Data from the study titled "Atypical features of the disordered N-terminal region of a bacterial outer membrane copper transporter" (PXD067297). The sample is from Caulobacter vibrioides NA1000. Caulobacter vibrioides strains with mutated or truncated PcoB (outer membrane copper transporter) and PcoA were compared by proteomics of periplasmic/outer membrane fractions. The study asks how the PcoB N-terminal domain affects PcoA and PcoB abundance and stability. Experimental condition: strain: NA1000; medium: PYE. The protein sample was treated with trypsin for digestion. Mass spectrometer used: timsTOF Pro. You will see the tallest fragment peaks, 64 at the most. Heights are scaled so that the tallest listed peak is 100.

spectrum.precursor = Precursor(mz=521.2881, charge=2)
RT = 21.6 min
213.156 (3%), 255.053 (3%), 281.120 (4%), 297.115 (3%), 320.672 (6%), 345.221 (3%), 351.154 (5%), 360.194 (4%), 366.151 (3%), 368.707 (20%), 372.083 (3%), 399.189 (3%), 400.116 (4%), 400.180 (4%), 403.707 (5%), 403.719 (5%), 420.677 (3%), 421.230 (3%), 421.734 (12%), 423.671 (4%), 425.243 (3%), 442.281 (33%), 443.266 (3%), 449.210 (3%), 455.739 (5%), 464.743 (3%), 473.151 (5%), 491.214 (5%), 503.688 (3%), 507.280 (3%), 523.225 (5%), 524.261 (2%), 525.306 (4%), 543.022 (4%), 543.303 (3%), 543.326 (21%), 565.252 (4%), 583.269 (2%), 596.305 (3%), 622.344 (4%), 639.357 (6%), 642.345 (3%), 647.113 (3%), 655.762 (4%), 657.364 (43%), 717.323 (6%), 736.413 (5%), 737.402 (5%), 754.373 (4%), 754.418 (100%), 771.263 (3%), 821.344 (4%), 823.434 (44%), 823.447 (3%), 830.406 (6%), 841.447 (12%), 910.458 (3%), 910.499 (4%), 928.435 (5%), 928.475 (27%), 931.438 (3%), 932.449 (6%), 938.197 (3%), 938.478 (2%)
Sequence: ISSPNTPGLR (99%)
Modified residues: none | Chemical formula: C44H76N14O15 | Monoisotopic mass: 1040.5615 Da | Error: +0.2 ppm | Backbone bonds with an ion: 8 of 9 | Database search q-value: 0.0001 | Taxon: Caulobacter vibrioides | Peptide ends: one end was not made by the enzyme | Residues the ladder does not order: L9-R10
Matched peaks: y6-NH3++ = 320.672 | y3+ = 345.221 | y7-H2O++ = 368.707 | int. SPNT = 400.180 | y8++ = 421.230 | y4-NH3+ = 425.243 | y4+ = 442.281 | y9-H2O++ = 455.739 | y9++ = 464.743 | y5-H2O+ = 525.306 | y5+ = 543.326 | b6-NH3+ = 583.269 | y6-H2O+ = 639.357 | y6+ = 657.364 | y7-H2O+ = 736.413 | y7-NH3+ = 737.402 | b8+ = 754.373 | y7+ = 754.418 | y8-H2O+ = 823.447 | y8+ = 841.447 | y9-H2O+ = 910.458 | y9+ = 928.475